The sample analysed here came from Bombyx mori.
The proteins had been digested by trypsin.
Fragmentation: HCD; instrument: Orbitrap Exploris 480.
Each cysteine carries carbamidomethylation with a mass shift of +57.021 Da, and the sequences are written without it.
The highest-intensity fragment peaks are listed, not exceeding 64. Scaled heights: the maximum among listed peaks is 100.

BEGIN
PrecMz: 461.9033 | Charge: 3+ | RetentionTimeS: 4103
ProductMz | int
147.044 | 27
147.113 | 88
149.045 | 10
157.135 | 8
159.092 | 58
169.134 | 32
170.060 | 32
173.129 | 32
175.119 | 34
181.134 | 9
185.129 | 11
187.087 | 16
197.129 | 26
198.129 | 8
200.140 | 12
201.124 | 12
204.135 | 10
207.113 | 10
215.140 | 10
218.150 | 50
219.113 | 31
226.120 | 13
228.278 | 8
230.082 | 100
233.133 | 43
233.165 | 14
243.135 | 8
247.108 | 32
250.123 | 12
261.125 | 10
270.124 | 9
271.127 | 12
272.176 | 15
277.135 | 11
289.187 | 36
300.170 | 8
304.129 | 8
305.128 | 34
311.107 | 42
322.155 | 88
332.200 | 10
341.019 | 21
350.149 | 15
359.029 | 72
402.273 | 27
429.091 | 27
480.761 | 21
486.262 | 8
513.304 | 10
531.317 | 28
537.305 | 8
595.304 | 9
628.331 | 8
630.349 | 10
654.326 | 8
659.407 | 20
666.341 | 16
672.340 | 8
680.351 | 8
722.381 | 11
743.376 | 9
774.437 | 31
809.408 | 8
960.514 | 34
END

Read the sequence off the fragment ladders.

Converting the precursor at m/z 461.9033 (3+) to neutral mass gives 1382.688 Da.

In the y series, reading runs from the C-terminus and begins at water plus a proton (19.018):
y1 147.113: +128.095 = K
y2 218.150: +71.037 = A
y3 289.187: +71.037 = A
y4 402.273: +113.086 = L/I
y5 531.317: +129.044 = E
y6 659.407: +128.090 = K
y7 774.437: +115.030 = D
y8 960.514: +186.077 = W
From the last y ion to the whole peptide (MH+): 423.18 = an unassigned stretch

That gives [gap 423.18]WDKELAAK; these steps do not settle the rest. L stands for leucine or isoleucine, which have the same mass.

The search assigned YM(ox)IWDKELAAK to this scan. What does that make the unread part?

423.18 = YM(ox)I (calculated 423.183)
The whole peptide comes to 1382.690 Da, against 1382.688 measured.

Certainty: almost certain, 99%
Matched peaks:
147.113 y1
159.092 imm W
218.150 y2
311.107 b2
289.187 y3
960.514 y8
247.108 b2-CH4SO
774.437 y7
531.317 y5
402.273 y4
480.761 y8++
659.407 y6
201.124 y2-NH3
200.140 y2-H2O
513.304 y5-H2O
537.305 y9++